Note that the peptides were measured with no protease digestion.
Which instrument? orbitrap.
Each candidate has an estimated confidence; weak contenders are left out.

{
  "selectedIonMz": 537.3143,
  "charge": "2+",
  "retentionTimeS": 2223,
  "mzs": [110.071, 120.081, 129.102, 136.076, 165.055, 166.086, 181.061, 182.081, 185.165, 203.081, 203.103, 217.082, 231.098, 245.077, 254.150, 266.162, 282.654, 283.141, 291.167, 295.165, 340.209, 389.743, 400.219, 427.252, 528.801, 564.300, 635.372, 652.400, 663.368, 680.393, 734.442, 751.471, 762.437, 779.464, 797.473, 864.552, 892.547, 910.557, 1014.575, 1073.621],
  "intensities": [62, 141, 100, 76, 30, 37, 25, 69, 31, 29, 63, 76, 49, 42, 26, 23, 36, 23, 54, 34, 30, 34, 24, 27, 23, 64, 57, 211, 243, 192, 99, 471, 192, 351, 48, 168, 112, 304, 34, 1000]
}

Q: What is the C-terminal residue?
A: Tyrosine (Y)

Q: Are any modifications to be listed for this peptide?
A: No modifications to list.

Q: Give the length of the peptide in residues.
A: 9 residues.

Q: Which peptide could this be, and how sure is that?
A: RRNPGVVIY
Estimated probability: 99%

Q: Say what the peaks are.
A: 136.076 -> imm(Y) | 182.081 -> y1 | 254.150 -> PGV internal | 282.654 -> b5-17^2+ | 291.167 -> b5^2+ | 295.165 -> y2 | 427.252 -> b3 | 528.801 -> parent-17^2+ | 564.300 -> b5-17 | 652.400 -> a6 | 663.368 -> b6-17 | 680.393 -> b6 | 751.471 -> a7 | 762.437 -> b7-17 | 779.464 -> b7 | 864.552 -> a8 | 892.547 -> b8 | 1073.621 -> parent